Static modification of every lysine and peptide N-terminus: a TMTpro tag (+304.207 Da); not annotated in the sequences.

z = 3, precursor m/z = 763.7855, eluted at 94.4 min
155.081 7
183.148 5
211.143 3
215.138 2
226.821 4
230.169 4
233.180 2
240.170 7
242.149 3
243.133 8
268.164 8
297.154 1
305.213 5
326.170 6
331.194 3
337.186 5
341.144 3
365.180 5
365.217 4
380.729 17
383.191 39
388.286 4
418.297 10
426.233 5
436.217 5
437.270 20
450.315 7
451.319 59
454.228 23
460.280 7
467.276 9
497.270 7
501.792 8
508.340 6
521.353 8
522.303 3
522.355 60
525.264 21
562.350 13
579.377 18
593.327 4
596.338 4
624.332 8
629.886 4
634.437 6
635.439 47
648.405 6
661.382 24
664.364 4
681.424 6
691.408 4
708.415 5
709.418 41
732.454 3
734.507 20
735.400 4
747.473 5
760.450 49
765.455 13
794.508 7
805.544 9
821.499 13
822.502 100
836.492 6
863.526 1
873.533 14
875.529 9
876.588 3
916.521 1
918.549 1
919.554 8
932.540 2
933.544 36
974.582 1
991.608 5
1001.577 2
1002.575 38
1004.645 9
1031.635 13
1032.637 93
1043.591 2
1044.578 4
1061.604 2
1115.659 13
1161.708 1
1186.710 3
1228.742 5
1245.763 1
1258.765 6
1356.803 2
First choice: LNEVIELLQPAWQK (prob. 0.99)
Modified residues: only the fixed ones | Theoretical neutral mass: 2288.3389 Da | Precursor mass error: -1.9 ppm | Share of listed intensity explained: 30% | Backbone bonds with an ion: 12 of 13 | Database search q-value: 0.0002 | Measured neutral mass: 2288.335 Da | Stretches of unproven order: N2-E3
Assigned peaks: 297.15 internal QPA, 305.21 tag ion, 418.30 b1, 451.32 y1, 467.28 y5^2, 562.35 y2-NH3, 579.38 y2, 661.38 b3, 732.45 a4, 760.45 b4, 765.46 y3, 836.49 y4, 873.53 b5, 916.52 y5-NH3, 933.54 y5, 974.58 a6, 1002.58 b6, 1044.58 y6-NH3, 1061.60 y6, 1115.66 b7, 1228.74 b8, 1356.80 b9
Probably mixed in: MVIVQPLDLLNQIGK (3+), giving 508.34 y2, 648.41 b3, 747.47 b4, 863.53 y5, 875.53 b5

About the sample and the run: The enzyme used for digestion was trypsin. The mass spectrometer was Orbitrap Fusion Lumos.